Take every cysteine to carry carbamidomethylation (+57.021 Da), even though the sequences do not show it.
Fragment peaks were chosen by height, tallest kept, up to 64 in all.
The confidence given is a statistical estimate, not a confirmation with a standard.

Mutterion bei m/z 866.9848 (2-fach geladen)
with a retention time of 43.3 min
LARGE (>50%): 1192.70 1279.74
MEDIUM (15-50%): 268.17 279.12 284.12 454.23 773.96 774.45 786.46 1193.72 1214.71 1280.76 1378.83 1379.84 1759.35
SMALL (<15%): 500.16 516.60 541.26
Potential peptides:
#1 GEPAVSPFLLGYLLTR - probable, 90%
Modified residues: none
Calculated monoisotopic mass: 1731.9560 Da
Precursor mass error: -0.5 ppm
Intensity explained: 61%
Bond coverage: 5 of 15
Protein's organism: Myxococcus xanthus
Order taken from the database: G1-E2, P7-R16
Assigned peaks:
1279.74  y11
1192.70  y10
268.17  internal PAV
773.96  y14++
1379.84  y12 iso1
1378.83  y12
284.12  b3
454.23  b5
541.26  b6

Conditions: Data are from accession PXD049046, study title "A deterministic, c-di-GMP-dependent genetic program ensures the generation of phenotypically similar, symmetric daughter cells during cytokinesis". The specimen is from Myxococcus xanthus. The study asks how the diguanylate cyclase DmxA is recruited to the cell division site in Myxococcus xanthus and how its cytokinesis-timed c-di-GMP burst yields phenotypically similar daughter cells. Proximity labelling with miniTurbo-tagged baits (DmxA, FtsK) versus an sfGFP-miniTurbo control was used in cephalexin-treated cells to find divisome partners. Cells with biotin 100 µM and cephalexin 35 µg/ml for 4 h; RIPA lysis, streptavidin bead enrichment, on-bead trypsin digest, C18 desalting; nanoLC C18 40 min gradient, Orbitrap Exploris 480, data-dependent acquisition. Experimental condition: material: cells; treatment: biotin 100 µM and cephalexin 35 µg/ml; time: 4 h; medium: 1% CTT liquid medium; extract: streptavidin enrichment of biotinylated proteins, on-bead tryptic digest. The proteins underwent trypsin digestion. MS/MS on Orbitrap Exploris 480, fragmentation by HCD.